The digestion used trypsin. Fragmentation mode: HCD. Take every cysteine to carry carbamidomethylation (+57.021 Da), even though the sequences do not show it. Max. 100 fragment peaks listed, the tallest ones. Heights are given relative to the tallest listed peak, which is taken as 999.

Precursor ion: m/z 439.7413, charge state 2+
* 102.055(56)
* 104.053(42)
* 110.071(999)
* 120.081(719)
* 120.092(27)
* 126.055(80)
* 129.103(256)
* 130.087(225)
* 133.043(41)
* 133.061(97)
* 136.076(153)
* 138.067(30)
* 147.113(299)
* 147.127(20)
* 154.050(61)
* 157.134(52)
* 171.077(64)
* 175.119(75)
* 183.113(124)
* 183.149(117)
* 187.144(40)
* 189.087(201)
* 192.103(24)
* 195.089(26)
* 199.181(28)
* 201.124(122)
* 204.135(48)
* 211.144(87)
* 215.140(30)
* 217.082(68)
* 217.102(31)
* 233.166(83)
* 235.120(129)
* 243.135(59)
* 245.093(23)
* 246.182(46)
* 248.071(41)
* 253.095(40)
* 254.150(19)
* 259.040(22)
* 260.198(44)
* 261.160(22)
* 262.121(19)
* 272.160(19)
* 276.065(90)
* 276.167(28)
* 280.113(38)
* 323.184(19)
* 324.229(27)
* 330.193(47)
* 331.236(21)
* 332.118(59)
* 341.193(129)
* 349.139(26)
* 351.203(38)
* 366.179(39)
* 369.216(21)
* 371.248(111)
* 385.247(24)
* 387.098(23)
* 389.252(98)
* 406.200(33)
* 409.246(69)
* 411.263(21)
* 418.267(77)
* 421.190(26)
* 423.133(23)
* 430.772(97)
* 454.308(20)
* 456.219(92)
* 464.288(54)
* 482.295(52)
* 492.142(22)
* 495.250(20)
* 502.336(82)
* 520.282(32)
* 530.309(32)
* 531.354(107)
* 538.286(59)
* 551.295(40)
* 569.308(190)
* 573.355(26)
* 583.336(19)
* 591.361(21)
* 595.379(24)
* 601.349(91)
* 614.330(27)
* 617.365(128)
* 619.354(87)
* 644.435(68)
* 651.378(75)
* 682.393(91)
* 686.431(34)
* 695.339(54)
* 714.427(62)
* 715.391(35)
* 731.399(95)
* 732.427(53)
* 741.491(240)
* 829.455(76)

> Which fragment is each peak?
y1 = 175.119 | y2 = 276.167 | y3 = 389.252 | y4 = 502.336 | y5 = 617.365 | y6 = 731.399 | b2 = 262.121 | b2-NH3 = 245.093 | imm F = 120.081

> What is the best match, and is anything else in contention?
FNDIITR (prob. 99%)
Looks chimeric with: HPIISALK/2 at m/z 439.78, with y1 = 147.113 | b2 = 235.120 | y2 = 260.198 | y3 = 331.236 | y4 = 418.267 | y5 = 531.354 | b6 = 619.354 | y6 = 644.435 | y7 = 741.491